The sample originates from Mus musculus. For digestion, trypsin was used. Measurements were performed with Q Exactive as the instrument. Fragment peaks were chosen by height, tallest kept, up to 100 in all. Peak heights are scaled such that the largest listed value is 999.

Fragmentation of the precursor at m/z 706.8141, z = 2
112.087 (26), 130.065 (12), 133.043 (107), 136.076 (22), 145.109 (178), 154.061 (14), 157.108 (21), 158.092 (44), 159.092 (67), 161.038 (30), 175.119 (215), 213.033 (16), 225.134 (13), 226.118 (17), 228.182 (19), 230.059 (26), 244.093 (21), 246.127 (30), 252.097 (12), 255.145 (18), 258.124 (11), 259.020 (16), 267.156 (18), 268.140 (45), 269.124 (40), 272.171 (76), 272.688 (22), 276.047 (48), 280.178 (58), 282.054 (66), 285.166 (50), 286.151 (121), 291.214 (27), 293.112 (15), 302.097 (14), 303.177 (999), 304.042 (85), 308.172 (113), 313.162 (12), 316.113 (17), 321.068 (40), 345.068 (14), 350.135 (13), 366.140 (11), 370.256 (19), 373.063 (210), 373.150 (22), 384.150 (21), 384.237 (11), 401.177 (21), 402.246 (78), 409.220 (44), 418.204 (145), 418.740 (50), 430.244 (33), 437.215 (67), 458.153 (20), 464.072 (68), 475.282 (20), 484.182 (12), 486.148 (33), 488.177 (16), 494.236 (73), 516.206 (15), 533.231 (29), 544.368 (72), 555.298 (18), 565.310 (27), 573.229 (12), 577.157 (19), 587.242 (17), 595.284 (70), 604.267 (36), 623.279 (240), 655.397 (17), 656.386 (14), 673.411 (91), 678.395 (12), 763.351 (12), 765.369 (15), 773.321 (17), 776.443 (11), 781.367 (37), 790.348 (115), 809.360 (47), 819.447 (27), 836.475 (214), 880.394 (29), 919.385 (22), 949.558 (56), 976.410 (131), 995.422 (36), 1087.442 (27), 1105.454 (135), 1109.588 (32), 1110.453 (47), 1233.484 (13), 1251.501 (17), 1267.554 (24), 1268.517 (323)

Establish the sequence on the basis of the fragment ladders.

A precursor at m/z 706.8141 with charge 2+ means a neutral mass of 1411.614 Da.

y ladder from the C-terminus, baseline water + proton = 19.018:
y1 175.119: +156.101 = R
y2 303.177: +128.058 = Q
y3 418.204: +115.027 = D
y4 533.231: +115.027 = D
y5 604.267: +71.036 = A
y6 790.348: +186.081 = W
y7 919.385: +129.037 = E
y8 976.410: +57.025 = G
y9 1105.454: +129.044 = E
From: last y ion; to: whole peptide (MH+); difference: 307.17 = Y with the terminal +144.10

Stepping through the b ions from the N-terminus, beginning from a proton (1.007):
b1 308.172: +307.165 = Y with the terminal +144.10
b2 437.215: +129.043 = E
b3 494.236: +57.021 = G
b4 623.279: +129.043 = E
b5 809.360: +186.081 = W
b6 880.394: +71.034 = A
b7 995.422: +115.028 = D
b8 1110.453: +115.031 = D
Step from the final b ion to the whole peptide (MH+ - H2O): 284.16 = maybe Q + R; order not shown

The peptide matched here is [iTRAQ4plex]-YEGEWADDQR; its mass is calculated as 1411.613 Da.

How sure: 0.99
Identified fragments: {"112.09": "imm R-NH3", "136.08": "imm Y", "145.11": "cleaved tag", "157.11": "y1-H2O", "158.09": "y1-NH3", "159.09": "imm W", "175.12": "y1", "244.09": "internal DQ", "258.12": "internal WA", "280.18": "a1", "285.17": "y2-H2O", "286.15": "y2-NH3", "302.10": "internal ADD", "303.18": "y2", "308.17": "b1", "316.11": "internal EGE", "373.15": "internal GEW", "401.18": "y3-NH3", "409.22": "a2", "418.20": "y3", "437.22": "b2", "488.18": "internal WADD", "494.24": "b3", "516.21": "y4-NH3", "533.23": "y4", "587.24": "y5-NH3", "595.28": "a4", "604.27": "y5", "623.28": "b4", "773.32": "y6-NH3", "781.37": "a5", "790.35": "y6", "809.36": "b5", "880.39": "b6", "919.39": "y7", "976.41": "y8", "995.42": "b7", "1087.44": "y9-H2O", "1105.45": "y9", "1110.45": "b8"}